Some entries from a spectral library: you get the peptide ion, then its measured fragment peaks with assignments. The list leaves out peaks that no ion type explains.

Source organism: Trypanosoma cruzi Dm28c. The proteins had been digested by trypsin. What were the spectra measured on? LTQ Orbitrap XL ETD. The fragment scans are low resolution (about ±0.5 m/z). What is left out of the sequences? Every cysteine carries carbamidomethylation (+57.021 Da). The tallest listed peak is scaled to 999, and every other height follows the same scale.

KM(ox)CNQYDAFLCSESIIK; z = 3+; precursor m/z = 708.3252
587.9 | 532 [b9^2]; 644.4 | 599 [b10^2]; 832.6 | 320 [b13^2]; 836.5 | 999 [y7]; 837.4 | 292 [y7 M+1]; 949.5 | 382 [y8]; 989.1 | 966 [b16^2 or y16-H2O^2]
Confidence in the match: 99%

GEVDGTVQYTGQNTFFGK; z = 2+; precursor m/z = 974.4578
351.3 | 121 [y3]; 498.3 | 156 [y4]; 500.2 | 80 [y9^2]; 541.2 | 153 [b6-H2O]; 599.3 | 132 [y5]; 640.3 | 311 [b7-H2O]; 641.3 | 84 [b7-H2O M+1]; 658.4 | 160 [b7]; 713.3 | 194 [y6]; 714.4 | 103 [y6 M+1]
768.4 | 236 [b8-H2O]; 774.4 | 77 [y14^2]; 786.4 | 145 [b8]; 823.4 | 107 [y7-H2O]; 841.4 | 103 [y7]; 872.6 | 79 [y16-H2O^2]; 881.6 | 134 [y16^2]; 898.4 | 979 [y8]; 899.4 | 311 [y8 M+1]; 931.4 | 167 [b9-H2O]
999.5 | 790 [y9]; 1000.4 | 467 [y9 M+1]; 1032.4 | 162 [b10-H2O]; 1033.5 | 123 [b10-H2O M+1]; 1050.5 | 92 [b10]; 1144.6 | 105 [y10-H2O]; 1145.6 | 139 [y10-NH3]; 1162.5 | 999 [y10]; 1163.5 | 711 [y10 M+1]; 1217.5 | 78 [b12-H2O]
1273.6 | 274 [y11-NH3]; 1274.6 | 238 [y11-NH3 M+1]; 1290.5 | 972 [y11]; 1291.6 | 660 [y11 M+1]; 1389.6 | 276 [y12]; 1390.7 | 173 [y12 M+1]; 1490.8 | 82 [y13]; 1579.7 | 106 [b15-H2O]; 1580.5 | 80 [b15-H2O M+1]; 1726.6 | 79 [b16-H2O]
Confidence in the match: 99%

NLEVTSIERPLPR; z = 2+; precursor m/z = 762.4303
255.1 | 97 [y2-NH3]; 272.1 | 161 [y2]; 340.2 | 197 [b3-NH3]; 357.2 | 298 [b3]; 439.3 | 122 [b4-NH3]; 465.3 | 91 [y4-NH3]; 482.3 | 932 [y4]; 483.2 | 183 [y4 M+1]; 584.5 | 999 [y10^2]; 620.4 | 120 [y5-H2O]
621.3 | 454 [y5-NH3]; 622.4 | 194 [y5-NH3 M+1]; 638.4 | 778 [y5]; 639.4 | 312 [y5 M+1]; 649.1 | 155 [y11^2]; 863.5 | 216 [y7-NH3]; 864.4 | 106 [y7-NH3 M+1]; 868.4 | 109 [b8-H2O]; 950.5 | 427 [y8-NH3]; 951.5 | 242 [y8-NH3 M+1]
1025.5 | 98 [b9-NH3]; 1042.5 | 270 [b9]; 1051.5 | 631 [y9-NH3]; 1052.5 | 331 [y9-NH3 M+1]; 1068.5 | 146 [y9]; 1235.7 | 103 [b11-NH3]; 1252.6 | 162 [b11]; 1279.6 | 202 [y11-NH3]
Confidence in the match: 99%

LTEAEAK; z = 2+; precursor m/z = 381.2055
129.1 | 24 [y1-H2O]; 147.1 | 21 [y1]; 187.0 | 199 [a2]; 197.1 | 46 [b2-H2O]; 215.0 | 264 [b2]; 218.1 | 171 [y2]; 326.2 | 48 [b3-H2O]; 347.2 | 31 [y3]; 418.2 | 134 [y4]; 419.3 | 16 [y4 M+1]
526.2 | 108 [b5-H2O]; 527.3 | 21 [b5-H2O M+1]; 529.3 | 49 [y5-H2O]; 530.4 | 13 [y5-H2O M+1]; 544.2 | 53 [b5]; 545.2 | 10 [b5 M+1]; 547.3 | 999 [y5]; 548.2 | 212 [y5 M+1]; 630.4 | 27 [y6-H2O]; 648.4 | 267 [y6]
649.3 | 78 [y6 M+1]
Confidence in the match: 99%

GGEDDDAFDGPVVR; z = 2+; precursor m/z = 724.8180
470.3 | 165 [y4]; 527.3 | 733 [y5]; 528.3 | 160 [y5 M+1]; 571.2 | 170 [b6-H2O]; 589.3 | 107 [b6]; 624.3 | 92 [y6-H2O]; 642.3 | 999 [y6]; 643.3 | 186 [y6 M+1]; 660.1 | 325 [b7]; 696.4 | 76 [y13^2]
771.5 | 77 [y7-H2O]; 789.3 | 730 [y7]; 790.4 | 263 [y7 M+1]; 807.3 | 230 [b8]; 808.4 | 78 [b8 M+1]; 860.4 | 351 [y8]; 861.4 | 188 [y8 M+1]; 922.2 | 248 [b9]; 975.3 | 221 [y9]; 1205.5 | 75 [y11]
1274.6 | 78 [b13]
Confidence in the match: 99%